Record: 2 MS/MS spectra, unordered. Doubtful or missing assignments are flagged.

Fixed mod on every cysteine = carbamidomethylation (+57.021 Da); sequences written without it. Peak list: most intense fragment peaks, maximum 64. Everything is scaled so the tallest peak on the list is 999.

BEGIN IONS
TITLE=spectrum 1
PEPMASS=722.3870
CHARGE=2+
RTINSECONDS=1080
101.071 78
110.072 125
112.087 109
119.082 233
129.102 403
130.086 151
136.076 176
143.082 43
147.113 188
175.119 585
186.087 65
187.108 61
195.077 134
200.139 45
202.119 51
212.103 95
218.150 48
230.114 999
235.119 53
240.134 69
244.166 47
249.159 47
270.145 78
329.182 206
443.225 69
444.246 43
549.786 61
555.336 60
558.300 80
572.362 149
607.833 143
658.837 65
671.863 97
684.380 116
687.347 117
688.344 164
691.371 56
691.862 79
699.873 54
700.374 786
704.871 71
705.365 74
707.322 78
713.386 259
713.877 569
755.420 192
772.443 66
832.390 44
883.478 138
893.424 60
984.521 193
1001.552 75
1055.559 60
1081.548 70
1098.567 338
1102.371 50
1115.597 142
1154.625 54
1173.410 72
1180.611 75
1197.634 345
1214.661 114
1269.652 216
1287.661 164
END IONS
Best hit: TQVDTQAQQLRR - fairly high
Calculated monoisotopic mass: 1442.7590 Da; Measured neutral mass: 1442.759 Da
Annotated peaks: y1 +R (175.119); y4 +QLR (572.362); y9 (1115.597); y9^2+ (558.300); y10 +V (1214.661); y10^2+ (607.833); y11^2+ +Q (671.863); b2 +TQ (230.114); b3 +V (329.182); b11 (1269.652); y4-17 (555.336); y9-17 (1098.567); y9-17^2+ (549.786); y10-17 (1197.634); b2-18 (212.103); a2 (202.119); parent-18^2+ (713.386); parent-17^2+ (713.877); Imm-Q (101.071); Imm-R-17 (112.087)

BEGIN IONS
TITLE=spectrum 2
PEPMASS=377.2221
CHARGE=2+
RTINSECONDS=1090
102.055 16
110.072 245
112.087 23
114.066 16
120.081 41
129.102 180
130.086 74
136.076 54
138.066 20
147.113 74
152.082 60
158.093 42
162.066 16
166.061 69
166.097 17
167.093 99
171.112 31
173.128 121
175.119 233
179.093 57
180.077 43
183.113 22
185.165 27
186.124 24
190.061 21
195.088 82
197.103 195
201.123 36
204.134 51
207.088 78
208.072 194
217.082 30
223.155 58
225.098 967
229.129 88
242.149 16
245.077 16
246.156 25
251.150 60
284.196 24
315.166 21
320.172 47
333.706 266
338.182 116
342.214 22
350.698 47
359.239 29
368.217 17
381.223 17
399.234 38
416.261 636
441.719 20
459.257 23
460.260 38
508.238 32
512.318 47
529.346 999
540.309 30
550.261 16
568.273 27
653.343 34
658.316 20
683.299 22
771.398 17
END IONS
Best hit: HLSGIAR - very low; else HLSGLAR - very low
Measured neutral mass: 752.430 Da
Annotated peaks under the best match: y1 +R (175.119); y2 +A (246.156); y3 +I (359.239); y4 +G (416.261); b2 +HL (251.150); b3 +S (338.182); y1-17 (158.093); y2-17 (229.129); y3-17 (342.214); y4-17 (399.234); b3-18 (320.172); a2 (223.155); parent-18^2+ (368.217); int. GIA (242.149); Imm-H (110.072); Imm-R-17 (112.087)

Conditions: Digestion enzyme: trypsin. What were the spectra measured on? Q Exactive HF-X.